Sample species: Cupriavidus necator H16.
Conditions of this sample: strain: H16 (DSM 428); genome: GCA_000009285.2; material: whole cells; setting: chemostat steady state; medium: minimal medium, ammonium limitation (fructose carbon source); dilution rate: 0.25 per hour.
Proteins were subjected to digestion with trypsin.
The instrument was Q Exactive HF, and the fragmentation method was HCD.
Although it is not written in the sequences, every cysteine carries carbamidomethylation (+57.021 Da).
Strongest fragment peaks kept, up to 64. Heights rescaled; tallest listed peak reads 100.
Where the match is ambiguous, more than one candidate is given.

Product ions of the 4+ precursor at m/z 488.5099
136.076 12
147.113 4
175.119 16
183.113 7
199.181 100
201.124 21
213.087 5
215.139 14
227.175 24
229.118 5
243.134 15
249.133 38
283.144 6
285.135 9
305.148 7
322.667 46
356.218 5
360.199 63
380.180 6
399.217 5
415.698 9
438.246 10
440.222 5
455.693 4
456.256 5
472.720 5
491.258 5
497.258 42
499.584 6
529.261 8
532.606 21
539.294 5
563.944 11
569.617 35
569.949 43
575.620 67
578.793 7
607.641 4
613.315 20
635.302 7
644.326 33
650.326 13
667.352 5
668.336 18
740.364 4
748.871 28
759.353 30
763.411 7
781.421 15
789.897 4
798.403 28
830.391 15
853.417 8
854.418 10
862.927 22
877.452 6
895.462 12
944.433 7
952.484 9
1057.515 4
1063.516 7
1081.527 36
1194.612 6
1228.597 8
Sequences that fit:
1. IIEVARPDLNADFHGQR: 99%
Formula: C85H135N27O26 | Theoretical neutral mass: 1950.0072 Da | Intensity explained: 70% | Cleavages seen: 13 of 16 | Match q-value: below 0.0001 | Protein's organism: Cupriavidus necator
Identified fragments: [(199.181, "a2"), (575.620, "y15^3"), (360.199, "y3"), (322.667, "y5^2"), (497.258, "y4"), (249.133, "y4^2"), (644.326, "y5"), (759.353, "y6"), (748.871, "y13^2"), (798.403, "y14^2"), (227.175, "b2"), (862.927, "y15^2"), (201.124, "EV-CO internal"), (532.606, "y14^3"), (613.315, "y16^3"), (175.119, "y1"), (830.391, "y7"), (243.134, "IE internal"), (215.139, "IE-CO internal"), (854.418, "y15-NH3^2"), (285.135, "FH internal"), (415.698, "y7^2"), (529.261, "y9^2"), (944.433, "y8"), (635.302, "y11^2"), (380.180, "y6^2"), (499.584, "y13^3"), (472.720, "y8^2"), (213.087, "PD internal"), (356.218, "b3"), (440.222, "ARPD internal"), (229.118, "EV internal"), (456.256, "EVAR internal"), (740.364, "y13-NH3^2"), (789.897, "y14-NH3^2"), (1057.515, "y9")]